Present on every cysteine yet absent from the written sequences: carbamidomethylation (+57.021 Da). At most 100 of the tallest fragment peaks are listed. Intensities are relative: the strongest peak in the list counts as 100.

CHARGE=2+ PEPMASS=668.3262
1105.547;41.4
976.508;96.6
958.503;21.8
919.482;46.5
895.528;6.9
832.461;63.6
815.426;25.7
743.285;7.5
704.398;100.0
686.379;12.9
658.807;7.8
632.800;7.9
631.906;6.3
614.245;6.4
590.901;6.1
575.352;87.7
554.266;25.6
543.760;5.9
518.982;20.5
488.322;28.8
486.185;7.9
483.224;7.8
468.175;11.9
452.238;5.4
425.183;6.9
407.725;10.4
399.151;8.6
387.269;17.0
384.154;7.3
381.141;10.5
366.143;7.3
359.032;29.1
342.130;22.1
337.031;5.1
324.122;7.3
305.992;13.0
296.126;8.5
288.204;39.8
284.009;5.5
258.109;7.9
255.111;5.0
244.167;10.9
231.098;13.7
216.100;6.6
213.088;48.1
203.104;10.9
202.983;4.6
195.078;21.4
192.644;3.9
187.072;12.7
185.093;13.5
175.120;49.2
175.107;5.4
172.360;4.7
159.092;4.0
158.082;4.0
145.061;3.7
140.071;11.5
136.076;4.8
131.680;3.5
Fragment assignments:
  175.120 y1
  288.204 y2
  387.269 y3
  488.322 y4
  575.352 y5
  704.398 y6
  832.461 y7
  919.482 y8
  976.508 y9
  1105.547 y10
  231.098 b2
  686.379 y6-18
  815.426 y7-17
  407.725 y7-18^2+
  958.503 y9-18
  213.088 b2-18
  342.130 b3-18
  399.151 b4-18
  486.185 b5-18
  614.245 b6-18
  743.285 b7-18
  203.104 a2
  145.061 internal-GS
  187.072 internal-EG
  216.100 internal-SQ
  258.109 internal-QE
Call: ETEGSQESTVIR
How sure: 99%
Alternative assignments: none in contention
Mods: none | Monoisotopic mass: 1334.6314 Da | Backbone bonds with an ion: 10 of 11 | Protein: Cingulin-like protein 1 (CGNL1, Q0VF96) | Stretches of unproven order: E1-T2

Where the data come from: Sample from Homo sapiens. Fragmentation: HCD.